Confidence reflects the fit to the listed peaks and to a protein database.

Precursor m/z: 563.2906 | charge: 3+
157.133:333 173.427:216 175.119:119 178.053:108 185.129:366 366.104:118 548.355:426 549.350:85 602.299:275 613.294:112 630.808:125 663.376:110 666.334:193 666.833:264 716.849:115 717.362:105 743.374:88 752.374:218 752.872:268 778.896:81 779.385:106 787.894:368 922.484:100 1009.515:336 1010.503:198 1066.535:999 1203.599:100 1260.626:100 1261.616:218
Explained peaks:
y1 175.119
y4 548.355
y5 663.376
y7 922.484
y8 1009.515
y9 1066.535
y10 1203.599
y10(2+) 602.299
y11 1260.626
y11(2+) 630.808
y12(2+) 666.334
y13(2+) 716.849
y14(2+) 752.374
y15(2+) 787.894
b2 185.129
y14-H2O(2+) 743.374
y15-H2O(2+) 778.896
y15-NH3(2+) 779.385
a2 157.133
y12(2+) isotope 666.833
y14(2+) isotope 752.872
Call: IAATAGHGSC[+57.0215]VDFLIR
Assignment confidence: secure
Formula: C73H118N22O22S
Precursor error: -0.7 ppm
Matched intensity: 81%
Bonds covered: 12 of 15
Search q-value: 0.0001
Source protein: Ankyrin repeat and SOCS box protein 1 (ASB1, Q9Y576)
Protein's organism: Homo sapiens
Precursor neutral mass: 1686.850 Da
Residues whose order the peaks leave open: C10-V11, F13-I15

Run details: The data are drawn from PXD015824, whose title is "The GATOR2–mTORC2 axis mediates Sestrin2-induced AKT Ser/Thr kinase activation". Species: Homo sapiens. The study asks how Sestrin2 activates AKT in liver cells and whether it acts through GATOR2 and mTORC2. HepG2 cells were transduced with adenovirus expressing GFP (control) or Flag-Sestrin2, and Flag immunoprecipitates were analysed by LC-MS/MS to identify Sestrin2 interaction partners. Sample conditions: strain: HepG2; material: cell lysate; extract: anti-Flag pull-down; time: 24 h after adenovirus. The peptides come from proteins digested with trypsin. Which instrument and fragmentation? Orbitrap Fusion and HCD.